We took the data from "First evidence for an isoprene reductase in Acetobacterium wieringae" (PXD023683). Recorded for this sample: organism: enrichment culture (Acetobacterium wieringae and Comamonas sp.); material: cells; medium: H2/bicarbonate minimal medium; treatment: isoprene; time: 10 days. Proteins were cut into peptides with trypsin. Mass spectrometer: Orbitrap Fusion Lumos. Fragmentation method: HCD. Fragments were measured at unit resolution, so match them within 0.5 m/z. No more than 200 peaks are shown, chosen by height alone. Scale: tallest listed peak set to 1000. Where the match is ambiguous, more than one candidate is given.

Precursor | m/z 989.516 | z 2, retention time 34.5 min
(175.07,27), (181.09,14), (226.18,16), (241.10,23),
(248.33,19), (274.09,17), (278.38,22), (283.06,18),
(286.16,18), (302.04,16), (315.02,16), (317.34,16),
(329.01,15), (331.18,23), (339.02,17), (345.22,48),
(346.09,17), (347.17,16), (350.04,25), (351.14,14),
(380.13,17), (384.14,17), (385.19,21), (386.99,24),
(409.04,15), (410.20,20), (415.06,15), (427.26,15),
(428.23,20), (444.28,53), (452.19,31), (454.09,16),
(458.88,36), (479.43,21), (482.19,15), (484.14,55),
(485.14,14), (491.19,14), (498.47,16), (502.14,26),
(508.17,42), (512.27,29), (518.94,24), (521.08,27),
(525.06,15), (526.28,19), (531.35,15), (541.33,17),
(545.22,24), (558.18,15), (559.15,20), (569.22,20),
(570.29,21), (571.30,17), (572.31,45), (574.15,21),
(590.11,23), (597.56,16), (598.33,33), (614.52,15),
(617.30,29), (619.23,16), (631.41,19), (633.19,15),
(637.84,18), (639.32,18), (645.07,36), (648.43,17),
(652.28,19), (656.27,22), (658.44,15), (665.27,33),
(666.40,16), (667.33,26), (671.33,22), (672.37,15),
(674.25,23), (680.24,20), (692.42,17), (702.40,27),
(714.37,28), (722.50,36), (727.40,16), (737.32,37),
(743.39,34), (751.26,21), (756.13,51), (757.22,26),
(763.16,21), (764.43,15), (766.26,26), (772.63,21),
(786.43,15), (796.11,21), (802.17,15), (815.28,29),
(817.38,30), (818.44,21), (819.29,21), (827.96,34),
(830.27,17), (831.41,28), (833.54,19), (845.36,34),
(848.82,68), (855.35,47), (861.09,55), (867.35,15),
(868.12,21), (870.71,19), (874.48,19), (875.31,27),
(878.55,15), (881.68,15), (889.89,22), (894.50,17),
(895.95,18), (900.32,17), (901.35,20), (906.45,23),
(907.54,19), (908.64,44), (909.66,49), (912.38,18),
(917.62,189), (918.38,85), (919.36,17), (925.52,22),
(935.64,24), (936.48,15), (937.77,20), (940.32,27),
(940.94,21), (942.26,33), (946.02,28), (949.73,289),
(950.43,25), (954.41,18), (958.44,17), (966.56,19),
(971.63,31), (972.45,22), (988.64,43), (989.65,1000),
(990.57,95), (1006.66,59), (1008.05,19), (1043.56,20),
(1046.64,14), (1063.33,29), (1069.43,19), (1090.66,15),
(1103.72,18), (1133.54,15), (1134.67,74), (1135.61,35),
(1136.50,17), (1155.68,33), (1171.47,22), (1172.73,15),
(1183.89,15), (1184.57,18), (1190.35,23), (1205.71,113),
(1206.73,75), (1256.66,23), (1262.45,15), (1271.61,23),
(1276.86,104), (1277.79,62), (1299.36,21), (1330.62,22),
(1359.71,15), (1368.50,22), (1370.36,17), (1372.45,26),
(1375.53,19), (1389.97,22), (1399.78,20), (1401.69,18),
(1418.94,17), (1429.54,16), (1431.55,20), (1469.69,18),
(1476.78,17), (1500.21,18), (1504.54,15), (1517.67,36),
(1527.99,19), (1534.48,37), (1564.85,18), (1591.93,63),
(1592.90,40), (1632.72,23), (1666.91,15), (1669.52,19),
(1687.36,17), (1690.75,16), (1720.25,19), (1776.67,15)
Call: EEKDSLAAQTYANIVAVR 0.99
Modified residues: none
Molecular formula: C85H140N24O30
Matched intensity: 15%
Bonds covered: 9 of 17
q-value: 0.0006
Order not fixed by the main ion series: E1-K3, S5-L6, T10-I14, A16-V17
Ion assignments:
  175.07 y1
  345.22 y3
  444.28 y4
  1006.66 y9
  1134.67 y10
  1205.71 y11
  1276.86 y12
  1476.78 y14
  1591.93 y15
  502.14 b4
  702.40 b6
  241.10 b2-H2O
  572.31 b5-NH3
  954.41 b9-H2O
  1517.67 b14-NH3
  1135.61 y10 M+1
  1206.73 y11 M+1
  1277.79 y12 M+1
  1592.90 y15 M+1